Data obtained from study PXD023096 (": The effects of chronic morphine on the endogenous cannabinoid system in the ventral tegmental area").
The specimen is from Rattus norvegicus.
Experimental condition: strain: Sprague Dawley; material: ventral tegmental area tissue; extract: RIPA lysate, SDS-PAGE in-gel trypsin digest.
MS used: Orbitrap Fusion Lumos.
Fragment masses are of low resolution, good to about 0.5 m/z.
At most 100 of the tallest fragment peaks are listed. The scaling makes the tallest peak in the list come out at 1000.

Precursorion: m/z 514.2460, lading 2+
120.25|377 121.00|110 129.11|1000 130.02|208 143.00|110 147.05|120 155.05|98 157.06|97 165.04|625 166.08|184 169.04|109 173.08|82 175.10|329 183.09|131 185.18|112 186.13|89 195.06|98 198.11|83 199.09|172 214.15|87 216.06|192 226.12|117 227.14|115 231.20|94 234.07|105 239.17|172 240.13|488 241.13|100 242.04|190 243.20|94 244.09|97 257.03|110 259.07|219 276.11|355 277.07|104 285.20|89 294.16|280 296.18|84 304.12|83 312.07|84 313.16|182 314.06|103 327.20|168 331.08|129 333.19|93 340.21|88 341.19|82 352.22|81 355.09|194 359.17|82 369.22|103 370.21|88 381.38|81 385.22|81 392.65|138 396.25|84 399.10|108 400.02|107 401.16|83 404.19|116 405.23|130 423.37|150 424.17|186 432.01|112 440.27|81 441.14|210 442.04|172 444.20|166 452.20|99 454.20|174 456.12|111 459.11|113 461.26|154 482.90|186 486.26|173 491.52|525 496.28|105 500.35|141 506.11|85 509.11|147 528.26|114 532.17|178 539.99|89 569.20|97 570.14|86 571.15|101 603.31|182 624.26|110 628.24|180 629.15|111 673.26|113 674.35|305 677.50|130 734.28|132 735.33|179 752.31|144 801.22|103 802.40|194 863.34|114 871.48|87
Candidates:
1. KLAS[+79.9663]SGAGEK (prob. 0.50)
2. KLASS[+79.9663]GAGEK (prob. 0.45)
Positional isomers that this scan does not fully resolve.
Neutral mass: 1026.477 Da
Labelled peaks (first sequence):
147.05  y1 +K
276.11  y2 +E
333.19  y3 +G
404.19  y4 +A
461.26  y5 +G
242.04  b2 +KL
313.16  b3 +A
624.26  b6 +S[+79.9663]SG
752.31  b8 +AG
129.11  y1-H2O
296.18  b3-NH3
734.28  b8-H2O
863.34  b9-H2O
214.15  a2
285.20  a3
452.20  a4